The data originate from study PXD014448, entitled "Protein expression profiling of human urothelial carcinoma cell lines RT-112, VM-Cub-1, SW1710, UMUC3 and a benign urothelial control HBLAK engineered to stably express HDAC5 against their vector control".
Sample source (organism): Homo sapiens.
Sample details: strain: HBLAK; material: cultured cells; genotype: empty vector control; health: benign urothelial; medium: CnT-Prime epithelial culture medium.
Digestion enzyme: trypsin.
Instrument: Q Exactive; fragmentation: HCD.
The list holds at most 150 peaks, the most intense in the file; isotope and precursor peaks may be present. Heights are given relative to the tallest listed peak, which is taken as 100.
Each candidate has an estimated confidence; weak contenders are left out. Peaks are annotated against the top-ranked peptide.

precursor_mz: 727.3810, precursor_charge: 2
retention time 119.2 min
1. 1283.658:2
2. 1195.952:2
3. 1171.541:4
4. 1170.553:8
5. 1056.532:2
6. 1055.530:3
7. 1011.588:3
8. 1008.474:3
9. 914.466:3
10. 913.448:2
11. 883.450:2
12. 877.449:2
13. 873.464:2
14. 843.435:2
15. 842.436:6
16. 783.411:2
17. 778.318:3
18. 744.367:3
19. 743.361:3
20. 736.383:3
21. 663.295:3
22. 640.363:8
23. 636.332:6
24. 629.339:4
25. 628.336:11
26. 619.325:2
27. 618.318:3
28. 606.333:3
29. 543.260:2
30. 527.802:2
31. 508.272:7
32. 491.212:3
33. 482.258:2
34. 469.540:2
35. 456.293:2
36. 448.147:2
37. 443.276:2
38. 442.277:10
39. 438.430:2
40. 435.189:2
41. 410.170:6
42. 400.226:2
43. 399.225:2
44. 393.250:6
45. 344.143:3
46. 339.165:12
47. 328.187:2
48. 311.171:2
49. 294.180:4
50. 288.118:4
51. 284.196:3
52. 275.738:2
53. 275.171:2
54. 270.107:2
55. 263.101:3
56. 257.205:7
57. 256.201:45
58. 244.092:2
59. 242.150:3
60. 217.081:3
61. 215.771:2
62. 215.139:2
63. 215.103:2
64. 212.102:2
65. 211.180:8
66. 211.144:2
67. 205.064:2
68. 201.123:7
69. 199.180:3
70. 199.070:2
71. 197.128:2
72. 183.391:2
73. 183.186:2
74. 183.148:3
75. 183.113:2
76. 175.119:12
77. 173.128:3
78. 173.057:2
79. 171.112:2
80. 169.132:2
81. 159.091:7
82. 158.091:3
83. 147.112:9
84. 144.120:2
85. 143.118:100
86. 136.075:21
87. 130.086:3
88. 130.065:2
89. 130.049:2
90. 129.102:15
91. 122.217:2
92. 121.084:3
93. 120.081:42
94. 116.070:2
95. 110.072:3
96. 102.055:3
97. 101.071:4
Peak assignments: 147.112 y1, 294.180 y2, 393.250 y3, 508.272 y4, 736.383 y6, 883.450 y7, 1055.530 y9, 1170.553 y10, 1283.658 y11, 171.112 b1, 284.196 b2, 399.225 b3, 129.102 y1-18, 130.086 y1-17, 482.258 b4-18, 143.118 a1, 256.201 a2, 199.070 DT-18 internal, 215.103 DV internal, 217.081 DT internal, 263.101 FD internal, 270.107 DTA-18 internal, 288.118 DTA internal, 328.187 LDV internal, 344.143 DLD internal, 435.189 DTAF internal, 491.212 FDLD internal, 120.081 imm(F), 121.084 imm(F) isotope, 144.120 a1 isotope, 257.205 a2 isotope, 1056.532 y9 isotope
Hits:
1. (cam)-LLDTAFDLDVFK: 75%
Precursor neutral mass: 1452.747 Da